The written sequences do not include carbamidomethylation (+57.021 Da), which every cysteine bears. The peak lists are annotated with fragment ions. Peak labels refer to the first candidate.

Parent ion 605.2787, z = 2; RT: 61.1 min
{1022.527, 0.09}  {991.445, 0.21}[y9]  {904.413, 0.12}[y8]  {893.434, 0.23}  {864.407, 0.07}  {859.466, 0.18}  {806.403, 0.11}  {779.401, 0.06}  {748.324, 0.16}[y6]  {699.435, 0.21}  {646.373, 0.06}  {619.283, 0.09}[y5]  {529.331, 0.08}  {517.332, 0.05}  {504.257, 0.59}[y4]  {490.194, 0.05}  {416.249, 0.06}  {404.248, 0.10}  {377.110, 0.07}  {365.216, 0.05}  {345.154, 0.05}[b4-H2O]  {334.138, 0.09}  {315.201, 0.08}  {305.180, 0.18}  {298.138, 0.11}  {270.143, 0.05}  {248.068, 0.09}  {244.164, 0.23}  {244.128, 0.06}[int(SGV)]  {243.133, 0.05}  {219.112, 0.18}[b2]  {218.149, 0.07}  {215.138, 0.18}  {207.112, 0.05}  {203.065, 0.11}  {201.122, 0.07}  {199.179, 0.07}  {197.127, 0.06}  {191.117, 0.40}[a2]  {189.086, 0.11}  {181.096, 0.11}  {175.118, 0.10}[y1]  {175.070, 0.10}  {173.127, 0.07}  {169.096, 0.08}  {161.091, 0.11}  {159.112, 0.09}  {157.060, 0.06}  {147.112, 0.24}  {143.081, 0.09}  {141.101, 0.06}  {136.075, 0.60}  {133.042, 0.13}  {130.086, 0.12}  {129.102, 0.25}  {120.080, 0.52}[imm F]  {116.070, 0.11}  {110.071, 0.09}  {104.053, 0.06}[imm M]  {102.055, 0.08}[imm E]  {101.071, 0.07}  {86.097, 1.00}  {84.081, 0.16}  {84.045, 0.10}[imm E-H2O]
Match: AFSGVEDPMTR - 90%
Mods: none | Calculated monoisotopic mass: 1208.5496 Da | Share of listed intensity explained: 29% | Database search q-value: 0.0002 | Source protein: Envoplakin a (evpla, A0A671YGU6) | Organism: Sparus aurata | Measured neutral mass: 1208.543 Da | Order taken from the database: A1-F2, G4-V5, P8-T10

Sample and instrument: The specimen is from Sparus aurata. Conditions of this sample: material: skin mucus; treatment: hypoxia. Cleaved with trypsin. MS used: Q Exactive.